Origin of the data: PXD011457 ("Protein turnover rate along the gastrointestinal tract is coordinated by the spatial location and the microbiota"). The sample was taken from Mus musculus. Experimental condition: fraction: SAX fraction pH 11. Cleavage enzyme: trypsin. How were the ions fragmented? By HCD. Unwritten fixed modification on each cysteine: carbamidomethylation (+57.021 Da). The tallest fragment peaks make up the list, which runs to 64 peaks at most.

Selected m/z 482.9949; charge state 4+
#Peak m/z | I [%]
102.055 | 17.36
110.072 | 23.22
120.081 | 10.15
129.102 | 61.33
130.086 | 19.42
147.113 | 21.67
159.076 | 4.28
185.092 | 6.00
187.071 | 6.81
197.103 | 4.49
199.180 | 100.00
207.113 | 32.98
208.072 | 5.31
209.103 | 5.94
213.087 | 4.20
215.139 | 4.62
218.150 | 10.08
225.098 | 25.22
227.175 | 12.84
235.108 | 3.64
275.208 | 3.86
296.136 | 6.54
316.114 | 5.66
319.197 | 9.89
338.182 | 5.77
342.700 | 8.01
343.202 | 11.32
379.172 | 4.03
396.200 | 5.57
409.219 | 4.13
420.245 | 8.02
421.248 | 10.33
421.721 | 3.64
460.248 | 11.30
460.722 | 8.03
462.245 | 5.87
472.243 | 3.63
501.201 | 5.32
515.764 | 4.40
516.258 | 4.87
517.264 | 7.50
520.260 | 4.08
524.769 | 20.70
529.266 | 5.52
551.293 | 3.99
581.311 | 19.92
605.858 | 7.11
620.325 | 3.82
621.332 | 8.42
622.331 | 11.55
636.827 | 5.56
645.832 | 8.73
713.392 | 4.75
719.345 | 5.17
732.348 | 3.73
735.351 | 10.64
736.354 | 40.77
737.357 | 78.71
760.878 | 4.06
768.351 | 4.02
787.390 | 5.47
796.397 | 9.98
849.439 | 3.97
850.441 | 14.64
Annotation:
147.113,y1
218.150,y2
460.248,y7^2
524.769,y8^2
581.311,y9^2
645.832,y10^2
760.878,y12^2
796.397,y13^2
338.182,b3
409.219,b4
768.351,b7
129.102,y1-H2O
130.086,y1-NH3
515.764,y8-H2O^2
516.258,y8-NH3^2
636.827,y10-H2O^2
787.390,y13-H2O^2
296.136,int(SHA)
102.055,imm E
110.072,imm H
Proposed peptide: ISHATEELETCRQRAK (0.99)
Calculated monoisotopic mass: 1927.9534 Da
Protein match: Melanoma inhibitory activity protein 2 (Mia2, Q91ZV0)
Location: 1016-1031
Species: Mus musculus
Observed mass: 1927.950 Da
Order taken from the database: I1-H3, T5-E6, T10-R14